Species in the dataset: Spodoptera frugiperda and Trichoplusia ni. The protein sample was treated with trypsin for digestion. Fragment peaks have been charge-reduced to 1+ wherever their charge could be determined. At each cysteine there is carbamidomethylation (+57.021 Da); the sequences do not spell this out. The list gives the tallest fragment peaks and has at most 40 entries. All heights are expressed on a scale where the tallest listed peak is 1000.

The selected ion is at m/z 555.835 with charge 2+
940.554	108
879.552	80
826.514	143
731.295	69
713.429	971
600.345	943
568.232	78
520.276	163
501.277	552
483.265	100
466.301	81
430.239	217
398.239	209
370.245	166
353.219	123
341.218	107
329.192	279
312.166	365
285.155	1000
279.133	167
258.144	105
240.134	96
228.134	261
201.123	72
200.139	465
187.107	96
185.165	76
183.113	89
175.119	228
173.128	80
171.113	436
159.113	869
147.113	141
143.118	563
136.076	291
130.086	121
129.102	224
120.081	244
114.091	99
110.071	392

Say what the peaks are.
285.155  b3
713.429  y7
600.345  y6
143.118  a2
501.277  y5
200.139  internal-IN-28
171.113  b2
312.166  y3-17
329.192  y3
228.134  internal-IN
175.119  y1
430.239  y4
398.239  b4
370.245  a4
826.514  y8
940.554  y9
341.218  internal-INI
483.265  y5-18

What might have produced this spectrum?
#1 GINILVATPGR, 0.99

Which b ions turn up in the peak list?
b2, b3 and b4.